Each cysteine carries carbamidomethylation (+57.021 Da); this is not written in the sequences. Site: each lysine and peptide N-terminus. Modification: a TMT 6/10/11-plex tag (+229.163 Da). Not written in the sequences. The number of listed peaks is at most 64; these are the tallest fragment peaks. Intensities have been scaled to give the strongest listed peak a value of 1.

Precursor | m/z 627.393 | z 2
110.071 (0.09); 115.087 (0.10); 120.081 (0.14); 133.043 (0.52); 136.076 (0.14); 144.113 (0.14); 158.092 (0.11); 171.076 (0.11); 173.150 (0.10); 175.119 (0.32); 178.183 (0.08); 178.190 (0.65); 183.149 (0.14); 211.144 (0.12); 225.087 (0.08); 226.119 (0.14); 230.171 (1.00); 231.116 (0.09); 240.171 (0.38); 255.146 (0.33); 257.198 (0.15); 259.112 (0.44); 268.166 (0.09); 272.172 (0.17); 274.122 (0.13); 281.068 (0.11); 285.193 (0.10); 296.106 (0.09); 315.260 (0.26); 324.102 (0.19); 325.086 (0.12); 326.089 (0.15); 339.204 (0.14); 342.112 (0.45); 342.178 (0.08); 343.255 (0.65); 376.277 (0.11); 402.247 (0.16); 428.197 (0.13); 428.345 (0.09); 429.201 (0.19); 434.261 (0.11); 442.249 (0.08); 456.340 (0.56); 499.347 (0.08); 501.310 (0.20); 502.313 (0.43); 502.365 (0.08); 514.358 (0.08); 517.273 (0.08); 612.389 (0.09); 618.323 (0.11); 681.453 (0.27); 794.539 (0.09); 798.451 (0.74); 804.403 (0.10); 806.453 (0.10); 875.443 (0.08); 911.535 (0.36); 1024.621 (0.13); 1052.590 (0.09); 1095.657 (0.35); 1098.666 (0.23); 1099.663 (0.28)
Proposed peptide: LLPQLTSPR
Match confidence: very high
Monoisotopic mass: 1252.7706 Da
Bond coverage: 6 of 8
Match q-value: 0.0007
From protein: Cullin-associated NEDD8-dissociated protein 1 (CAND1, Q86VP6)
Protein positions: 180-188
Stretches of unproven order: P3-Q4, T6-S7
Assignments: 158.09 [y1-NH3], 175.12 [y1], 230.17 [whole tag], 255.15 [y2-NH3], 272.17 [y2], 315.26 [a1], 339.20 [int LPQ], 342.18 [y3-NH3], 343.26 [b1], 428.35 [a2], 456.34 [b2], 681.45 [b4], 794.54 [b5], 798.45 [y7], 911.54 [y8]

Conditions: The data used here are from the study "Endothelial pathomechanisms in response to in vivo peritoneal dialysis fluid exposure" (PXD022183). Species: Homo sapiens. Proteolytic enzyme: trypsin. Run on Q Exactive, fragmented with HCD.